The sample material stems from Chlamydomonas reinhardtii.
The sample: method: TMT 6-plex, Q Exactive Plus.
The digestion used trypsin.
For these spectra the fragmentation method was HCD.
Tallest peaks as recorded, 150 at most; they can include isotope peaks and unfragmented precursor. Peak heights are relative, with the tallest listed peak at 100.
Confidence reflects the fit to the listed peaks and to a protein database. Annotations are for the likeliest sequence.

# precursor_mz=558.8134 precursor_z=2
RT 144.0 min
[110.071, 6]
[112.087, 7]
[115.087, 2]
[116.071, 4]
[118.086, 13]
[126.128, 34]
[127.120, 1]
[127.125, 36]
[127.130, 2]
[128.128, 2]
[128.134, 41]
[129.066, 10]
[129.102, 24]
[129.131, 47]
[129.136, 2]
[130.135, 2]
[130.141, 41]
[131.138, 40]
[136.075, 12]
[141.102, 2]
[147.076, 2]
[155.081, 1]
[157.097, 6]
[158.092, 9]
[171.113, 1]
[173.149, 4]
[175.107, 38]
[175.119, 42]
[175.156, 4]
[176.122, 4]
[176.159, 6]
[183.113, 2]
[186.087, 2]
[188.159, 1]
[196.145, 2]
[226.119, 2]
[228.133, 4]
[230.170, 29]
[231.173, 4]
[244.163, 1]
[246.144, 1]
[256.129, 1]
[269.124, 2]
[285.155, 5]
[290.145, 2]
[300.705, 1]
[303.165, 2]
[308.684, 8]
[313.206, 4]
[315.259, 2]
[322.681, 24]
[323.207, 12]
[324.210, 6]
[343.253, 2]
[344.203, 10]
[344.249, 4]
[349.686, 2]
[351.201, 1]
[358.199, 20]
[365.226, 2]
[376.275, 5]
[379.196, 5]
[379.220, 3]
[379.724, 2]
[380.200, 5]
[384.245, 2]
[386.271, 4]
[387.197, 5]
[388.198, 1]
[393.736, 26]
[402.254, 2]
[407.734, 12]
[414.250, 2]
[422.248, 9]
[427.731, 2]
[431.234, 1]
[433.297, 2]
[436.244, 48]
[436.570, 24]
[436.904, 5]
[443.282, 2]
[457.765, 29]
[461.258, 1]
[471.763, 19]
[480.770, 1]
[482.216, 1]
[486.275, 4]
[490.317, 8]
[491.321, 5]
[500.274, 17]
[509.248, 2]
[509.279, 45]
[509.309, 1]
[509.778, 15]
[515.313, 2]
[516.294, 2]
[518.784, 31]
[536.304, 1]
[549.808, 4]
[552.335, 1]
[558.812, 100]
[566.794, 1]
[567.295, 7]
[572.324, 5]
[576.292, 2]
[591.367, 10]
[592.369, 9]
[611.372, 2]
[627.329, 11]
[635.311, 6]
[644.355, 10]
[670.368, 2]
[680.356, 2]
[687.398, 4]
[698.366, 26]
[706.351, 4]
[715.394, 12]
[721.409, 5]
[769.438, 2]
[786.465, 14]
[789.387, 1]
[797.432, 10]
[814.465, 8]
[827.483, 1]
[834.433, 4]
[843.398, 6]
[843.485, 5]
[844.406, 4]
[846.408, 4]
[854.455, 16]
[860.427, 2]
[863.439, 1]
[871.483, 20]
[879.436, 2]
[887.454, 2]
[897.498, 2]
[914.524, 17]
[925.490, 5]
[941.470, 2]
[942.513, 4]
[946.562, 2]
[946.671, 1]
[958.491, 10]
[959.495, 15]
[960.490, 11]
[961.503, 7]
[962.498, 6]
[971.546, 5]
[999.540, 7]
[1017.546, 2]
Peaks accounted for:
112.09	R-17 immonium
118.09	y1
126.13	reporter ion
127.12	reporter ion
127.13	reporter ion
127.13	reporter ion
128.13	reporter ion
128.13	reporter ion
129.13	reporter ion
129.14	reporter ion
130.14	reporter ion
130.14	reporter ion
131.14	reporter ion
157.10	y2-18
175.11	y2
186.09	internal GAG
228.13	y3-18
230.17	tag ion
231.17	tag ion 13C
246.14	y3
285.16	y4-18
303.17	y4
349.69	b4-17^2+
358.20	b4^2+
386.27	b1
407.73	b5^2+
427.73	b6-17^2+
436.24	b6^2+
471.76	b7^2+
500.27	b8^2+
515.31	b2
549.81	p-18^2+
558.81	p^2+
627.33	b3-17
644.36	b3
687.40	a4
698.37	b4-17
715.39	b4
786.47	a5
797.43	b5-17
814.47	b5
843.49	a6
854.46	b6-17
871.48	b6
914.52	a7
925.49	b7-17
942.51	b7
971.55	a8
999.54	b8
Candidate sequences:
1. [TMT6plex]-REEAVGAGV: 99%
PTMs: a TMT 6/10/11-plex tag on the N-terminus
Backbone bonds with an ion: 8 of 8
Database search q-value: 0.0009
Protein: Uncharacterized protein (CHLRE_10g460100v5, A0A2K3DBU0)
Residues: 2198-2206
Protein's organism: Chlamydomonas reinhardtii
Measured neutral mass: 1115.612 Da
Order not fixed by the main ion series: none